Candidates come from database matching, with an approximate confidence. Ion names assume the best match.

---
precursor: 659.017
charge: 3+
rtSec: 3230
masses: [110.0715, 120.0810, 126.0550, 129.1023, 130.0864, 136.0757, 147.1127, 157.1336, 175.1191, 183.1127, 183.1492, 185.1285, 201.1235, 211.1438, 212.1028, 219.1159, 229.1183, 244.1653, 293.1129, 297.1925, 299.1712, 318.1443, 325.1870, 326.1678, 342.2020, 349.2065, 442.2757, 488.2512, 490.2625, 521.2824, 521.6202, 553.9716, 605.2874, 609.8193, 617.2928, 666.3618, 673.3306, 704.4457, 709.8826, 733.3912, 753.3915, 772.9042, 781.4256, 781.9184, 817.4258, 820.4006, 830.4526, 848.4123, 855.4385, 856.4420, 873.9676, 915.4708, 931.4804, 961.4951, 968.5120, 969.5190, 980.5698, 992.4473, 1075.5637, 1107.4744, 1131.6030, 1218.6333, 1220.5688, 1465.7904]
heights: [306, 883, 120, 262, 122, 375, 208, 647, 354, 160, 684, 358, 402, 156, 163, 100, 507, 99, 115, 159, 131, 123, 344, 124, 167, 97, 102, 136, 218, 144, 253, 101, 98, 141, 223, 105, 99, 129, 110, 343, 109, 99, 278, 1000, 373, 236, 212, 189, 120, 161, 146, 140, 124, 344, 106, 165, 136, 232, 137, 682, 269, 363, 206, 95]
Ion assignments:
m/z 175.1191: y1
m/z 201.1235: a2
m/z 229.1183: b2
m/z 342.2020: b3
m/z 490.2625: y4
m/z 605.2874: y5
m/z 609.8193: y11^2
m/z 666.3618: y12^2
m/z 709.8826: y13^2
m/z 733.3912: y6
m/z 753.3915: y14^2
m/z 772.9042: y15-H2O^2
m/z 817.4258: y16^2
m/z 848.4123: y7
m/z 873.9676: y17^2
m/z 931.4804: y18^2
m/z 961.4951: y8
m/z 1131.6030: y10
m/z 1218.6333: y11
Call: IDLAGSSLSGILDKDLSDR [99%]
Modified residues: none
Intensity explained: 29%
Protein: SH3 domain-containing kinase-binding protein 1 (SH3KBP1, Q96B97)
Species: Homo sapiens

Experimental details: The biological material was derived from Homo sapiens. Sample conditions: extract: 3-10 kDa ultrafiltration fraction. Digestion protease: trypsin. Note that the data were acquired on Orbitrap Fusion Lumos with HCD fragmentation.